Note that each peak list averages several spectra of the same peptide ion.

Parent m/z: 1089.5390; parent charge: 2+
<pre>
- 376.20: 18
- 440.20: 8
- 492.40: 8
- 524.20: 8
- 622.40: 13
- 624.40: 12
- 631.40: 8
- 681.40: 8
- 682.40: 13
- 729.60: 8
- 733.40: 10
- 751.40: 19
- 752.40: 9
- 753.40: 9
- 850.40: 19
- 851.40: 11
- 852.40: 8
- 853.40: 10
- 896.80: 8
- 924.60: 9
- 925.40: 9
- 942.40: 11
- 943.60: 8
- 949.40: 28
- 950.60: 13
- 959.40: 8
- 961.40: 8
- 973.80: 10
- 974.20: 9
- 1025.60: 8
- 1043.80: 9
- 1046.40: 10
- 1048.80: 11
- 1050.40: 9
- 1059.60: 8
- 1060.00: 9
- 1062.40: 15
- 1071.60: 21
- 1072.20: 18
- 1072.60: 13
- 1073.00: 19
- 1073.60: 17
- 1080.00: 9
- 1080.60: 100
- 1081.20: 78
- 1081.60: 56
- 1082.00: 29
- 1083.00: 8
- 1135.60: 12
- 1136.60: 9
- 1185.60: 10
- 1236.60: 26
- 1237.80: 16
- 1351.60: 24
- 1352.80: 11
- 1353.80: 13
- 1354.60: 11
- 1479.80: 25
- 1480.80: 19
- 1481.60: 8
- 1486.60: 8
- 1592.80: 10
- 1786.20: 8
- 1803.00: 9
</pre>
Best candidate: ELQSQIKDTSVVVEMDNSR
Confidence: 0.99
Competing matches: none in contention
Chemical formula: C89H152N26O35S | Theoretical neutral mass: 2177.0634 Da | Share of listed intensity explained: 44% | Protein: Keratin, type II cytoskeletal 8 (krt8, Q6NWF6)
Matched peaks: y3 (376.20), y5 (622.40), y6 (751.40), y7 (850.40), y8 (949.40), y10 (1135.60), y11 (1236.60), y12 (1351.60), y13 (1479.80), y14 (1592.80), b8 (942.40), b16 (1803.00), y6-H2O (733.40), b4-H2O (440.20), b6-H2O (681.40), b6-NH3 (682.40), b8-H2O (924.60), b9-H2O (1025.60), precursor-H2O^2 (1080.60), y6 iso1 (752.40), y7 iso1 (851.40), b8 iso1 (943.60), y8 iso1 (950.60), y10 iso1 (1136.60), y13 iso1 (1480.80)

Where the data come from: The sample is from Danio rerio. Fragmentation | CID. MS2 resolution: low (0.5 m/z tolerance).